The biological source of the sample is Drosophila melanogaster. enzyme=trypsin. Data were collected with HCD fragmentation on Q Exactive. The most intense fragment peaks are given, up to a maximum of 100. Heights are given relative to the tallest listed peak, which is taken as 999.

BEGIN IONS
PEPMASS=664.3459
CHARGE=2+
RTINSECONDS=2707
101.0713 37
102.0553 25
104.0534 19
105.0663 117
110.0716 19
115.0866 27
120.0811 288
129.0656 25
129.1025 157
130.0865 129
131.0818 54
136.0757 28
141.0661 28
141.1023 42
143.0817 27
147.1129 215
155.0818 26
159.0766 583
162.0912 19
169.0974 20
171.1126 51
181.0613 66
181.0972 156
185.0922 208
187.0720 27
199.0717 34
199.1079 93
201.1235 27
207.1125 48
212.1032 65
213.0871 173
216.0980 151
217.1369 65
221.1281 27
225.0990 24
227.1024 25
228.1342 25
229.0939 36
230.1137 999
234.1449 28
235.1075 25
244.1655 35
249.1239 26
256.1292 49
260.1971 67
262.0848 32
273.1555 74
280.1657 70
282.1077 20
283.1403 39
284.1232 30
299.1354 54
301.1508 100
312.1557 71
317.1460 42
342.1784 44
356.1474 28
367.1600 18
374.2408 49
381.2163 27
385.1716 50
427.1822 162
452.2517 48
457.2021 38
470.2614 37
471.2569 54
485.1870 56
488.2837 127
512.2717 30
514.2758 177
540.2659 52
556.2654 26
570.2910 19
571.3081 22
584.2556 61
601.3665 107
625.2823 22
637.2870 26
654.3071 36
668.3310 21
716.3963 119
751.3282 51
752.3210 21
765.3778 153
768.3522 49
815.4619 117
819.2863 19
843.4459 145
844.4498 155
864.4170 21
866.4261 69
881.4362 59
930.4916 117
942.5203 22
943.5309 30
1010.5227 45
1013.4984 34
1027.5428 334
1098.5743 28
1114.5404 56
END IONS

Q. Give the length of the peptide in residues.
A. It contains 13 residues.

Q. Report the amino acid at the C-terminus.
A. K, that is, lysine.

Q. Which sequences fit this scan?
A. TGAAPDVDINNIK
Certainty: 0.99

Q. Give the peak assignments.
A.
101.0713  internal GA-CO
115.0866  internal AA-CO
129.0656  internal GA
129.1025  y1-H2O
130.0865  y1-NH3
131.0818  a2
141.0661  b2-H2O
141.1023  internal AP-CO
143.0817  internal AA
147.1129  y1
159.0766  b2
169.0974  internal AP
185.0922  internal PD-CO
212.1032  b3-H2O
213.0871  internal PD
228.1342  internal IN
229.0939  internal NN
230.1137  b3
260.1971  y2
273.1555  a4
283.1403  b4-H2O
284.1232  internal APD
301.1508  b4
312.1557  internal PDV
342.1784  internal INN
374.2408  y3
427.1822  internal PDVD
457.2021  internal DINN
471.2569  y4-NH3
488.2837  y4
514.2758  y9²⁺
540.2659  internal PDVDI
601.3665  y5
654.3071  internal PDVDIN
716.3963  y6
815.4619  y7
930.4916  y8
1010.5227  y9-NH3
1027.5428  y9
1098.5743  y10

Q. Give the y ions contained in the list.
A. y1, y2, y3, y4, y5, y6, y7, y8, y9 and y10.